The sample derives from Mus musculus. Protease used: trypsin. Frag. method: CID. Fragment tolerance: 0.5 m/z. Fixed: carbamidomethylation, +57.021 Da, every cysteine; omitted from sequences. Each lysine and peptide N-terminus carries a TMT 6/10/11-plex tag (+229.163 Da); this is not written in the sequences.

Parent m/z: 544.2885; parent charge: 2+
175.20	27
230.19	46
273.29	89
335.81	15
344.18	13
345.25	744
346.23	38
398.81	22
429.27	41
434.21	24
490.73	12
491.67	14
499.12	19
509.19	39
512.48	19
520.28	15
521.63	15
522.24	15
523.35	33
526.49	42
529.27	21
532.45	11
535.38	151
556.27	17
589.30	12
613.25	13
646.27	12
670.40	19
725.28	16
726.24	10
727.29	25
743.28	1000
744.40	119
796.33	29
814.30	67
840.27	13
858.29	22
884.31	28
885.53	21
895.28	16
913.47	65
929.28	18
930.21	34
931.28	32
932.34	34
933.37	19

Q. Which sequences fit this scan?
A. DPGGGGGSVR
Est. probability: 99%

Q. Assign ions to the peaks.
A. y1 at 175.20 | b1 at 345.25 | precursor-H2O 2+ at 535.38 | b7 at 727.29 | y9 at 743.28 | y9 iso1 at 744.40 | b8-H2O at 796.33 | b8 at 814.30 | b9 at 913.47

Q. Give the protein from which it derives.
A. Interferon regulatory factor 2-binding protein 1 (Irf2bp1, Q8R3Y8), residues 439 to 448.

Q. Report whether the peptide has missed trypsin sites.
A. Zero.

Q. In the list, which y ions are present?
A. y1 and y9.